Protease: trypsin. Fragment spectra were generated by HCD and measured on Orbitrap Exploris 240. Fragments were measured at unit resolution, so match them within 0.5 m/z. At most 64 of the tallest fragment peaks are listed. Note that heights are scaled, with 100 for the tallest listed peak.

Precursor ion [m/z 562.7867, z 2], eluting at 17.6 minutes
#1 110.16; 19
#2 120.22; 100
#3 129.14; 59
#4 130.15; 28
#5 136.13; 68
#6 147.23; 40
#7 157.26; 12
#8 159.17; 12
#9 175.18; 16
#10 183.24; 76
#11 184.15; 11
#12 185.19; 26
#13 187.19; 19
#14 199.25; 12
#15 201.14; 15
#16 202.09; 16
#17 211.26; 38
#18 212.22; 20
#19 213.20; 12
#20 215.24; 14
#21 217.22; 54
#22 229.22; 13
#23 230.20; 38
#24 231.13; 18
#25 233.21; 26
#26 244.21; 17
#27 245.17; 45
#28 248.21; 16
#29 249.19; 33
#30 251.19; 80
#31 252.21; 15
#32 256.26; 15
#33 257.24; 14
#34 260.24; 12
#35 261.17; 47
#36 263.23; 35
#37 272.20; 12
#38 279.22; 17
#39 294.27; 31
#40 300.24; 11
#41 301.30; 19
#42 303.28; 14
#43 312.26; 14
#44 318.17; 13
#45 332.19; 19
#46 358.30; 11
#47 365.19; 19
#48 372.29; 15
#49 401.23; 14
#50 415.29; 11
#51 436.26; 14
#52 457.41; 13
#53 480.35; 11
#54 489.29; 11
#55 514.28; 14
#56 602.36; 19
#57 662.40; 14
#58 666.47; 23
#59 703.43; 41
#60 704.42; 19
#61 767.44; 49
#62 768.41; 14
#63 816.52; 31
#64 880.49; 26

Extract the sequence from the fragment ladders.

Precursor: m/z 562.7867; charge: 2+; neutral mass: 1123.559 Da.

Reading the y ions from the C-terminus, with water plus a proton (19.018) as the start:
y1 147.23: +128.21 = K/Q
y2 294.27: +147.04 = perhaps F, or M(+15.99)
y3 365.19: +70.92 = A
y4 436.26: +71.07 = A
y6 666.47: +230.21 = a gap consistent with D + D, or E + T, or M + V
y7 767.44: +100.97 = T
y8 880.49: +113.05 = L/I
Difference between MH+ and the last y ion: 244.08 = a gap consistent with D + E, or F + P, or L/I + M, or M(+15.99) + P

b ions, from the N-terminus, starting at a proton (1.007):
b2 245.17: +244.16 = a gap consistent with D + E, or F + P, or L/I + M, or M(+15.99) + P
b3 358.30: +113.13 = L/I

Partial sequence: [gap 244.16]LT[gap 230.21]AA[gap 147.04](K/Q). Leu and Ile weigh the same, so both are written L.

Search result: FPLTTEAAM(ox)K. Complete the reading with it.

244.16 Da is FP, whose residues add up to 244.121.
230.21 Da is TE, whose residues add up to 230.090.
147.04 Da is M(ox), whose residues add up to 147.035.
Calculated mass 1123.558 Da; observed 1123.559 Da.

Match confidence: confident
What each peak is: 129.14 y1-H2O, 147.23 y1, 217.22 a2, 245.17 b2, 294.27 y2, 358.30 b3, 365.19 y3, 436.26 y4, 666.47 y6, 767.44 y7, 768.41 y7 isotope, 880.49 y8